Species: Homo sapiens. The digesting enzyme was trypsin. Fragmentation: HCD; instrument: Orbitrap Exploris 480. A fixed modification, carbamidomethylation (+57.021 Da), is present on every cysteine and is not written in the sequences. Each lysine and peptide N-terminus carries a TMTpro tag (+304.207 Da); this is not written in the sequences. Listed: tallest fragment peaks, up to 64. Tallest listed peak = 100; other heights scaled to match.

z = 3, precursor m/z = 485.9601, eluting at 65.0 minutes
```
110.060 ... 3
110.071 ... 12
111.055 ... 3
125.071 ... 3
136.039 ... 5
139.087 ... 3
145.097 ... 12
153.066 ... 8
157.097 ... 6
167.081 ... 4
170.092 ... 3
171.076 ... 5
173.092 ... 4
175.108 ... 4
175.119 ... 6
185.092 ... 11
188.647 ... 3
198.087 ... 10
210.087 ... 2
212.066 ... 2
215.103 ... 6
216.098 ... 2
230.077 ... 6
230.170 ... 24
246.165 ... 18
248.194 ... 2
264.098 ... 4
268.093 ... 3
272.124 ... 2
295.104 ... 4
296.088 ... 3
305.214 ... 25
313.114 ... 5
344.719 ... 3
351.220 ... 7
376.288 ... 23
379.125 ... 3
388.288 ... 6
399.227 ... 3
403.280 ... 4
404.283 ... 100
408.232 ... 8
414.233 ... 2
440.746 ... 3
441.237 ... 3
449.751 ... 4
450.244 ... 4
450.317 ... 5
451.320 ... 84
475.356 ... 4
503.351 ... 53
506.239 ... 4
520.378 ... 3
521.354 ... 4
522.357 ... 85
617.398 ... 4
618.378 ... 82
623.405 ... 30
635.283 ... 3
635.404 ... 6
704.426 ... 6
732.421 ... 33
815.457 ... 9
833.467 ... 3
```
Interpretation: VVDNTTAK (confidence 0.99)
Mods: only the fixed ones; Theoretical neutral mass: 1454.8590 Da; Intensity explained: 72%; Backbone bonds with an ion: 7 of 7; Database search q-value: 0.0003; Measured neutral mass: 1454.858 Da; Stretches of unproven order: none
Identified fragments:
* 404.28 = b1
* 522.36 = y2
* 451.32 = y1
* 618.38 = b3
* 503.35 = b2
* 732.42 = b4
* 623.41 = y3
* 305.21 = cleaved tag
* 376.29 = a1
* 145.10 = TA-CO internal
* 198.09 = NT-H2O internal
* 815.46 = b5-H2O
* 704.43 = a4
* 215.10 = VD internal
* 230.08 = DN internal
* 173.09 = TA internal
* 475.36 = a2
* 833.47 = b5
* 216.10 = NT internal